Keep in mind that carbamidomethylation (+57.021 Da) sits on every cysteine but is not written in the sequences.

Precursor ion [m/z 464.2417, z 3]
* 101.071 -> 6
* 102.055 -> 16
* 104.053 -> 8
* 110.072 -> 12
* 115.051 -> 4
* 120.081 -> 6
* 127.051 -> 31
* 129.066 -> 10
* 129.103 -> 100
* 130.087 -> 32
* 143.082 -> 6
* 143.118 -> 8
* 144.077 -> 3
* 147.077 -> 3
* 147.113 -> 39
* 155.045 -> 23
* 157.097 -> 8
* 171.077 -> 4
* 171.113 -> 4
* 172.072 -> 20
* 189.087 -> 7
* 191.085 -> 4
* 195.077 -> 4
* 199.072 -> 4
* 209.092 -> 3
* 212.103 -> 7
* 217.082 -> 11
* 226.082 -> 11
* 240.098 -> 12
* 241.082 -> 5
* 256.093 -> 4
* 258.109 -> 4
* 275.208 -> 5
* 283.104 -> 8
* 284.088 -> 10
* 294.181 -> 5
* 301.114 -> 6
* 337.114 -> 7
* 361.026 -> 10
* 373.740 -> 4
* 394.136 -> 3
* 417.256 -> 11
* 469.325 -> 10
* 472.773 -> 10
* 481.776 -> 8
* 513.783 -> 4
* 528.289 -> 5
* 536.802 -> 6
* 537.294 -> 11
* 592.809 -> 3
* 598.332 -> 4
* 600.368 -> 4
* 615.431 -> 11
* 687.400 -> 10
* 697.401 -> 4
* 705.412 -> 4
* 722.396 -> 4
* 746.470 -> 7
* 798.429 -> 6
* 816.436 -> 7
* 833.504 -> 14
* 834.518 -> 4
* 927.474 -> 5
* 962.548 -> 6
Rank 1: GNEQESMARLKK
Estimated confidence: 0.99
Formula: C56H99N19O20S
Residues whose order the peaks leave open: G1-N2, A8-L10
Assignments: 101.071 Q immonium | 102.055 E immonium | 104.053 M immonium | 129.103 y1-H2O | 130.087 y1-NH3 | 144.077 a2 | 147.113 y1 | 155.045 b2-NH3 | 172.072 b2 | 275.208 y2 | 283.104 b3-H2O | 284.088 b3-NH3 | 301.114 b3 | 373.740 y6 2+ | 417.256 y7 2+ | 469.325 int(ARLK) | 472.773 y8-H2O 2+ | 481.776 y8 2+ | 536.802 y9-H2O 2+ | 537.294 y9-NH3 2+ | 615.431 y5 | 746.470 y6 | 833.504 y7 | 962.548 y8

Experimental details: The sample was sourced from Mus musculus. Sample conditions: fraction: SAX fraction pH 11. Protease used: trypsin. The fragmentation method was HCD.